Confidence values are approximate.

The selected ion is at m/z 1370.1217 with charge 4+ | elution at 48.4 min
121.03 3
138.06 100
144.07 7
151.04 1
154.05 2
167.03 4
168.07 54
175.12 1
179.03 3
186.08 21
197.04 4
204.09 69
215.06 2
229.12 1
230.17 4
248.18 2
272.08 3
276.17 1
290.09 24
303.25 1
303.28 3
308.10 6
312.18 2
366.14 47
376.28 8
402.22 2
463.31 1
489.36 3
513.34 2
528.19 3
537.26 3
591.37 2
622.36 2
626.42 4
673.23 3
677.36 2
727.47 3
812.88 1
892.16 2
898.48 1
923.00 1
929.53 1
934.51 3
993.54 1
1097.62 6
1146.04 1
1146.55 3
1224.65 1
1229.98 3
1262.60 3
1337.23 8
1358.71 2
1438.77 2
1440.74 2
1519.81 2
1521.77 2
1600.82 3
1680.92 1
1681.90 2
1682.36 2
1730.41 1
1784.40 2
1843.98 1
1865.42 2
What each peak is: 376.28: y1 +K(+229.16), 489.36: y2 +L, 626.42: y3 +H, 727.47: y4 +T, 929.53: y6 +SD, 1097.62: y8 +PA, 1680.92: y14, 138.06: oxonium HexNAc fragment, 144.07: oxonium HexNAc fragment, 168.07: oxonium HexNAc-2H2O, 186.08: oxonium HexNAc-H2O, 204.09: oxonium HexNAc, 366.14: oxonium HexHexNAc, 528.19: oxonium Hex2HexNAc, 1337.23: Y1^2+, 1438.77: Y2^2+, 1519.81: Y3^2+, 1600.82: Y4^2+, 230.17: whole tag
Best match: (+229.16)-VNLSFPSAQSLPASDTHLK(+229.16) with an N-glycan of about 3007 Da, composition not settled, very likely
Measured neutral mass: 5476.458 Da

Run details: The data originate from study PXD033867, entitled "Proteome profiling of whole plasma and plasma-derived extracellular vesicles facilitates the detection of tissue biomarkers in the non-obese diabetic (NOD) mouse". The specimen is from Mus musculus. Sample details: strain: NOD; fraction: HiRIEF fraction 01. Enzyme used for proteolysis: trypsin. Tandem mass spectra were obtained on Q Exactive HF by means of HCD fragmentation.